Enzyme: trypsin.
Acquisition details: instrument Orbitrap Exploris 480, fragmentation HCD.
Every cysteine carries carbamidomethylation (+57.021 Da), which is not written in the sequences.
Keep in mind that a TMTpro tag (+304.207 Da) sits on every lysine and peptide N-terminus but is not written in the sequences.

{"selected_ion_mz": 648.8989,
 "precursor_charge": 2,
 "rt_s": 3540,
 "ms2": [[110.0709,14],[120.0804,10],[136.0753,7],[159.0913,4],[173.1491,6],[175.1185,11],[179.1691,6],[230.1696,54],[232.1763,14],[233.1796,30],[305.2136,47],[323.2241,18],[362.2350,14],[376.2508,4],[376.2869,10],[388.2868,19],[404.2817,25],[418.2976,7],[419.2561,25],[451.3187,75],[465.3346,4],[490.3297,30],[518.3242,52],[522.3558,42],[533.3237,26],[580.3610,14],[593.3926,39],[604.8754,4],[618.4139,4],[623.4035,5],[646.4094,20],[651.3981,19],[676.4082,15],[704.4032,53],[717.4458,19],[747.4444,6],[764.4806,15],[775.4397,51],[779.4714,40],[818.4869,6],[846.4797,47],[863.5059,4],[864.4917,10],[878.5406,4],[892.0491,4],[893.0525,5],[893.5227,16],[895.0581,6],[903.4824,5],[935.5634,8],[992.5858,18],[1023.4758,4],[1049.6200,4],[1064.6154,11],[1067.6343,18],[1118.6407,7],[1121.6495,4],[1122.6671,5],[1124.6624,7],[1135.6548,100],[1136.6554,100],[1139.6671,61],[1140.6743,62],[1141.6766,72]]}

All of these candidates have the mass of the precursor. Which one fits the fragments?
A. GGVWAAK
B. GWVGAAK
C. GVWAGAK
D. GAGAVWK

Choice A (GGVWAAK). A count of matched b and y ions gives 12 for A, 8 for B, 6 for C and 4 for D.

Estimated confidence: 0.99
Peak assignments: y(1) at 451.3187 | b(4) at 704.4032 | b(3) at 518.3242 | b(5) at 775.4397 | whole tag at 305.2136 | b(6) at 846.4797 | y(2) at 522.3558 | y(4) at 779.4714 | y(3) at 593.3926 | a(3) at 490.3297 | b(2) at 419.2561 | a(4) at 676.4082 | b(1) at 362.2350 | y(6) at 935.5634 | a(5) at 747.4444 | a(6) at 818.4869 | imm. W at 159.0913 | y(5) at 878.5406